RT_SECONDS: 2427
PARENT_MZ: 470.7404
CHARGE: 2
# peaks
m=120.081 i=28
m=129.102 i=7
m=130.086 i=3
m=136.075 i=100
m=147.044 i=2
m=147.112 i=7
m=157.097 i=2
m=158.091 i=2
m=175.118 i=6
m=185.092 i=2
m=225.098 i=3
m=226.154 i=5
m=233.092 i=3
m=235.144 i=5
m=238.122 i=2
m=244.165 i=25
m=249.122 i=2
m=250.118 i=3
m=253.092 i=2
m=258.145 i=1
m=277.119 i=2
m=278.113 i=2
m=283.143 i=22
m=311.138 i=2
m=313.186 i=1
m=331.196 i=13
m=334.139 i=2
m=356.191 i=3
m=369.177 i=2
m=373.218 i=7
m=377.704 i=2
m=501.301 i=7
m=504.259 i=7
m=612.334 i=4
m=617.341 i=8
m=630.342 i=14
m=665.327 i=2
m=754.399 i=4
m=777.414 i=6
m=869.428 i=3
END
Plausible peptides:
* YFEGISPK (confidence 99%)
Mods: none; Theoretical neutral mass: 939.4702 Da; Precursor error: -4.2 ppm; Bond coverage: 6 of 7; Protein match: DNA-dependent protein kinase catalytic subunit (Prkdc, P97313); Measured neutral mass: 939.466 Da; Stretches of unproven order: G4-I5
Assignments: 147.112 (y1); 244.165 (y2); 331.196 (y3); 501.301 (y5); 630.342 (y6); 777.414 (y7); 311.138 (b2); 129.102 (y1-H2O); 130.086 (y1-NH3); 226.154 (y2-H2O); 313.186 (y3-H2O); 612.334 (y6-H2O); 283.143 (a2); 157.097 (internal SP-CO); 185.092 (internal SP); 249.122 (internal FE-CO); 258.145 (internal GIS); 277.119 (internal FE); 334.139 (internal FEG); 120.081 (imm. F); 136.075 (imm. Y)

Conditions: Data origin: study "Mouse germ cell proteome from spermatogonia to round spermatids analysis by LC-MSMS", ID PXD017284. In terms of species, the sample is from Mus musculus. Conditions of this sample: material: male germ cells; fraction: fraction 3. The proteins had been digested by trypsin. Mass spectrometer: Q Exactive HF. Fragmentation method: HCD.